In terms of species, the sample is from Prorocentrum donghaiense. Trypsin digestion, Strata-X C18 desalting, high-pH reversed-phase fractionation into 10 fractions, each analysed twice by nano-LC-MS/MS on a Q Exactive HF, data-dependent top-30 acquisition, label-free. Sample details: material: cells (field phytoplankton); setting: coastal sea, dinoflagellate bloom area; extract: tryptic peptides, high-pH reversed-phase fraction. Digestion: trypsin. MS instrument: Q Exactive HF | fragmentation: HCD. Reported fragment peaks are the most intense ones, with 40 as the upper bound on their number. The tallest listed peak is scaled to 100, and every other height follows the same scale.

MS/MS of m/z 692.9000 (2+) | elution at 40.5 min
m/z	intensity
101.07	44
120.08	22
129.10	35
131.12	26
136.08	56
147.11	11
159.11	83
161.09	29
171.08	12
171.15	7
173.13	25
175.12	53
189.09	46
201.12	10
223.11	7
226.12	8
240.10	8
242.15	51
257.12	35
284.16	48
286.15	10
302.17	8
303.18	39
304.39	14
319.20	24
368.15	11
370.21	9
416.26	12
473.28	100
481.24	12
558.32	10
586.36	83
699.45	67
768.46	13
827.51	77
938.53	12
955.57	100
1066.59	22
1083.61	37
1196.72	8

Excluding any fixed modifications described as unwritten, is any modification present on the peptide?
No modification to report.

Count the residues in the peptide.
Residue count: 12.

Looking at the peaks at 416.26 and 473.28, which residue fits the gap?
It works out to 57.02, which fits glycine (G) (residue mass 57.02).

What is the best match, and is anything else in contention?
TSLQQQILGLQR (prob. 99%)

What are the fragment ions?
immonium Q = 101.07 | a2 = 161.09 | b2-H2O = 171.08 | internal SL-CO = 173.13 | y1 = 175.12 | b2 = 189.09 | internal SL = 201.12 | internal LQ = 242.15 | internal QQ = 257.12 | b3-H2O = 284.16 | y2-NH3 = 286.15 | b3 = 302.17 | y2 = 303.18 | internal LQQ = 370.21 | y3 = 416.26 | y4 = 473.28 | y5 = 586.36 | y6 = 699.45 | y7 = 827.51 | y8-NH3 = 938.53 | y8 = 955.57 | y9-NH3 = 1066.59 | y9 = 1083.61 | y10 = 1196.72